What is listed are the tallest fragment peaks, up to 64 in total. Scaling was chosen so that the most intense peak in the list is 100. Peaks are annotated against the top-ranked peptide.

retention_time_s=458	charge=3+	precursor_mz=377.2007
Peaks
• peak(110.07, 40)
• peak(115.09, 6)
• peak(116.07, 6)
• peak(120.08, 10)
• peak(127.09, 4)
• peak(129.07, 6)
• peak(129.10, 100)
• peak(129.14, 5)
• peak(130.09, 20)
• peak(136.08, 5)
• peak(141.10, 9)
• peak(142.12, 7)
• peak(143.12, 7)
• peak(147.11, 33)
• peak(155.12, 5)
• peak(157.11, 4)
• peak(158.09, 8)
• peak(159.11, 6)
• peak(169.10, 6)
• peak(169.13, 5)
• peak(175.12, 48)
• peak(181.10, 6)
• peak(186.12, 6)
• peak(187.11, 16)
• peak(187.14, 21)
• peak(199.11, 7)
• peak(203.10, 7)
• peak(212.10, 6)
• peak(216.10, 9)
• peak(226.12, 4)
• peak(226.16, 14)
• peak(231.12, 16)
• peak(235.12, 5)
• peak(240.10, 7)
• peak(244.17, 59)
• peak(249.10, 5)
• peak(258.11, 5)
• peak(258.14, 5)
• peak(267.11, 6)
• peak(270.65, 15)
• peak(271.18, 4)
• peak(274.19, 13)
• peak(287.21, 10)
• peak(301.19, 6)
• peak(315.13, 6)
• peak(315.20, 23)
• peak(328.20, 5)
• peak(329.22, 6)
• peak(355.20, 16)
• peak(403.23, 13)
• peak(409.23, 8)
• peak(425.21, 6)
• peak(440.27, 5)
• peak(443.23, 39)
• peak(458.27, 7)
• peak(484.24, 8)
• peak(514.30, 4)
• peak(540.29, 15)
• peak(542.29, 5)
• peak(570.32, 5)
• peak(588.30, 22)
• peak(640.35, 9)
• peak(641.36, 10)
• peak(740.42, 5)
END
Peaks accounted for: y1 +K = 147.11, y2 +P = 244.17, y3++ +E = 187.11, y5 +SQ = 588.30, b3 +KAA = 271.18, b4 +G = 328.20, b5 +D = 443.23, b6 +V = 542.29, y1-H2O = 129.10, y1-NH3 = 130.09, y2-H2O = 226.16, y3-H2O = 355.20, y4-NH3 = 484.24, b3-H2O++ = 127.09, b5-H2O = 425.21, a6 = 514.30, internal-AAGD = 315.13
First choice: KAAGDVSQEPK
P(correct): 0.99
Modified residues: none
Molecular formula: C47H80N14O18
Error: +2.4 ppm
Intensity explained: 45%
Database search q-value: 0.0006
Protein: High mobility group nucleosome-binding domain-containing protein 5 (Hmgn5, Q9JL35)
Position in protein: 5-15
Measured neutral mass: 1128.580 Da

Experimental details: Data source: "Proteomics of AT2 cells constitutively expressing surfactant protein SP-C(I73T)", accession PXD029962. The sample was obtained from Mus musculus. Sample details: strain: C57BL/6J; material: isolated lung alveolar type 2 cells; genotype: wild type (WT/CreERT). Protease for the digest: trypsin. Precursors were fragmented using HCD; instrument: Q Exactive HF.